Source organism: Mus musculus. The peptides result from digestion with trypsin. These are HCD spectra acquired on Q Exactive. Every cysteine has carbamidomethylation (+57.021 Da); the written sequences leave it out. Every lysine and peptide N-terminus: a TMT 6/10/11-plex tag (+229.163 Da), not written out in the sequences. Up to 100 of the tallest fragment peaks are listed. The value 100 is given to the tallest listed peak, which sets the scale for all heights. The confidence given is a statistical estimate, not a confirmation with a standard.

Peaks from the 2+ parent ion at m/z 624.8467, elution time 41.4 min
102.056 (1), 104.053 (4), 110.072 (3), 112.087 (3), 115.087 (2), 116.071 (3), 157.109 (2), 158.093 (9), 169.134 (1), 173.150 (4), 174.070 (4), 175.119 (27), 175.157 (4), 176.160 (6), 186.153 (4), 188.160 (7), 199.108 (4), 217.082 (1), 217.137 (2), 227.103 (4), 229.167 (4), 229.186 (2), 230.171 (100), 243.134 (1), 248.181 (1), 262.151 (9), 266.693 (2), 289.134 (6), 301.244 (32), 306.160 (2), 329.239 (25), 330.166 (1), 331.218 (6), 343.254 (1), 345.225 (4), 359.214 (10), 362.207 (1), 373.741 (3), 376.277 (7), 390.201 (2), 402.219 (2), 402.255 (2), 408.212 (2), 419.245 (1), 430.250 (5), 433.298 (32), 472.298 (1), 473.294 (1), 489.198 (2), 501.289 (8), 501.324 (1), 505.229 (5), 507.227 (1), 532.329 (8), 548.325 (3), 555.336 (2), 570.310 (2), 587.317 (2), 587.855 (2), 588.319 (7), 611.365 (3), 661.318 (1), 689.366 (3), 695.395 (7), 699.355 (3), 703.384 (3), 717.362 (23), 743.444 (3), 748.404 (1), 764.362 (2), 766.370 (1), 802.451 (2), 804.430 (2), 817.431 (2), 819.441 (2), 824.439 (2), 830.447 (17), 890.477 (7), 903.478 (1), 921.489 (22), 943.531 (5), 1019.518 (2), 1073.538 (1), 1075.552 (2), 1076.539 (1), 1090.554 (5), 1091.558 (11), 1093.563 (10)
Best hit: EAASELLMR (secure, 99%)
Molecular formula: C50[13C]4H94N13[15N]O17S | Monoisotopic mass: 1247.6747 Da | Explained intensity: 49% | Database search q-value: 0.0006 | Measured neutral mass: 1247.679 Da
Marked peaks: {"102.056": "imm(E)", "104.053": "imm(M)", "112.087": "imm(R-NH3)", "157.109": "y1-H2O", "158.093": "y1-NH3", "175.119": "y1", "230.171": "whole tag", "289.134": "y2-NH3", "306.160": "y2", "330.166": "internal-SEL", "331.218": "a1", "359.214": "b1", "402.219": "y3-NH3", "402.255": "a2", "419.245": "y3", "430.250": "b2", "473.294": "a3", "501.289": "b3", "532.329": "y4", "570.310": "b4-H2O", "588.319": "b4", "689.366": "a5", "699.355": "b5-H2O", "717.362": "b5", "748.404": "y6", "802.451": "a6", "819.441": "y7", "830.447": "b6", "890.477": "y8", "943.531": "b7"}